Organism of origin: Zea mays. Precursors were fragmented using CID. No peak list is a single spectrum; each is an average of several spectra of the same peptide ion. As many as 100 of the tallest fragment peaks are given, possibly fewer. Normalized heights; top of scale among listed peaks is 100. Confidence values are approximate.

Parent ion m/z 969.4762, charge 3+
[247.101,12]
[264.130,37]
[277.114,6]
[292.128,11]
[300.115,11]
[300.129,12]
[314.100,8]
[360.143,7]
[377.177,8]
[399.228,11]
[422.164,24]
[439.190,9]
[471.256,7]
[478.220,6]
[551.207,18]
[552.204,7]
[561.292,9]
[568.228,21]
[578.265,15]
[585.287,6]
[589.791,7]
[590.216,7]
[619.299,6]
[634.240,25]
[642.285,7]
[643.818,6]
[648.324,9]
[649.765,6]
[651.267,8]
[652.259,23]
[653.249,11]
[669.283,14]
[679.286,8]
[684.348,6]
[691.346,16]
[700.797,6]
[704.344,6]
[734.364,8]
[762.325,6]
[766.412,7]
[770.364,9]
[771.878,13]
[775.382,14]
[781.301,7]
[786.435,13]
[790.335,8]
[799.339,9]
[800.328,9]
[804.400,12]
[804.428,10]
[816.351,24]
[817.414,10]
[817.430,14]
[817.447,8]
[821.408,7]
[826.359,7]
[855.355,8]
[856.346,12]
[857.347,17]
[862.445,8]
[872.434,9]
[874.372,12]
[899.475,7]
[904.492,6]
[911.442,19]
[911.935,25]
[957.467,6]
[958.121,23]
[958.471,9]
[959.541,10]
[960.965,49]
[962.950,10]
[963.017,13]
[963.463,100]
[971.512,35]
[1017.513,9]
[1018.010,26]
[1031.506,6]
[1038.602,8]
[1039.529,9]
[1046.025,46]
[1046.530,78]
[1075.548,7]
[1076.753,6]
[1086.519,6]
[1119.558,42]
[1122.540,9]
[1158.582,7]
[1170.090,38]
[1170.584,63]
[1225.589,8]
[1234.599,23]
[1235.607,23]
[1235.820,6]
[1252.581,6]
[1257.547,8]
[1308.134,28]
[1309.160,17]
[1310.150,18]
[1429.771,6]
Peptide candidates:
1) QYFETFGIVTDVVVMYDQNTQRPR (prob. 90%)
Modified residues: none | Calculated monoisotopic mass: 2905.4069 Da | Bonds covered: 10 of 23
Assigned peaks:
| m/z | ion |
|---|---|
| 264.130 | a(2) |
| 277.114 | internal-FE |
| 292.128 | b(2) |
| 422.164 | b(3)-NH3 |
| 439.190 | b(3) |
| 551.207 | b(4)-NH3 |
| 552.204 | b(4)-NH3 isotope |
| 568.228 | b(4) |
| 651.267 | b(5)-H2O |
| 652.259 | b(5)-NH3 |
| 669.283 | b(5) |
| 704.344 | y(11) 2+ |
| 799.339 | b(6)-NH3 |
| 816.351 | b(6) |
| 855.355 | b(7)-H2O |
| 856.346 | b(7)-NH3 |
| 872.434 | y(22) 3+ |
| 899.475 | y(7) |
| 911.442 | y(15) 2+ |
| 911.935 | y(15) 2+ isotope |
| 960.965 | y(16) 2+ |
| 963.463 | parent-H2O 3+ |
| 1017.513 | y(17) 2+ |
| 1046.025 | y(18) 2+ |
| 1046.530 | y(18) 2+ isotope |
| 1119.558 | y(19) 2+ |
| 1170.090 | y(20) 2+ |
| 1170.584 | y(20) 2+ isotope |
| 1225.589 | y(21)-H2O 2+ |
| 1234.599 | y(21) 2+ |
| 1308.134 | y(22) 2+ |